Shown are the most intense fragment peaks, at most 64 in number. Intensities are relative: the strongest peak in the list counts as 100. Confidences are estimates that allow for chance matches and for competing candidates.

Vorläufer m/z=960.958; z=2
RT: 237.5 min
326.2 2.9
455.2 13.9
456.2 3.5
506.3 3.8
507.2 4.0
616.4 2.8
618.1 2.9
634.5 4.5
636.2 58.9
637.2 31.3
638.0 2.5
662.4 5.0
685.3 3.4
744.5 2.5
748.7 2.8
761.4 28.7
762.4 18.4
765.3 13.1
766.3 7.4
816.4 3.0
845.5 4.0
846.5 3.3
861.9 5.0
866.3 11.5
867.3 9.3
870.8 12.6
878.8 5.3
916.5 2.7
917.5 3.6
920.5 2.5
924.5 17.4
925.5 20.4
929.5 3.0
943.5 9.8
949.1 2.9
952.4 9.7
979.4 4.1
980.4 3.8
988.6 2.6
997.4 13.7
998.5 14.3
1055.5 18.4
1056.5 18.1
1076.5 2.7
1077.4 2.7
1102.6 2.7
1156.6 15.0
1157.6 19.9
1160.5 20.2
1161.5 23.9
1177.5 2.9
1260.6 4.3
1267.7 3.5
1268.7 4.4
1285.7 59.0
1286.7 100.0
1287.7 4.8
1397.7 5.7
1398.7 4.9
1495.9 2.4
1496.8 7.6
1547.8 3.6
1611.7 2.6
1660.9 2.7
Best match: [TMT6plex]-GFEVVYMTEPIDEY (confident)
Modified residues: a TMT 6/10/11-plex tag on the N-terminus
Intensity explained: 46%
Bond coverage: 7 of 13
Observed mass: 1919.901 Da
Stretches of unproven order: G1-V4, P10-I11, D12-Y14
Matched peaks:
636.2: y5
637.2: y5 iso1
662.4: b4
761.4: b5
762.4: b5 iso1
765.3: y6
766.3: y6 iso1
866.3: y7
924.5: b6
979.4: y8-H2O
997.4: y8
1055.5: b7
1156.6: b8
1160.5: y9
1267.7: b9-H2O
1285.7: b9
1495.9: b11

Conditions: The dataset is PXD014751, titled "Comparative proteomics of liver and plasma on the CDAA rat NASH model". The sample was prepared from Rattus norvegicus. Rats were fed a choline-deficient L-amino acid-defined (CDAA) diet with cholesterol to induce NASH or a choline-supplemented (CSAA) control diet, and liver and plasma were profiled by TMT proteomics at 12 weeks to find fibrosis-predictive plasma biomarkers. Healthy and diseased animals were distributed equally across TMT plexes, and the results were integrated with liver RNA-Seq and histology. Liver homogenised, or plasma depleted of six abundant proteins; SDS denaturation, TCEP/iodoacetamide, acetone precipitation, trypsin/LysC digest, TMT labelling, high-pH reversed-phase fractionation into 8 fractions; nanoLC C18 75 cm, Orbitrap Fusion Lumos SPS-MS3. Recorded for this sample: strain: Han Wistar (RjHan:WI); time: 12 weeks on diet; diet: CDAA and CSAA animals mixed in one TMT plex. enzyme=trypsin. Fragment spectra were generated by CID and measured on Orbitrap Fusion Lumos. MS2 resolution: low (0.5 m/z tolerance).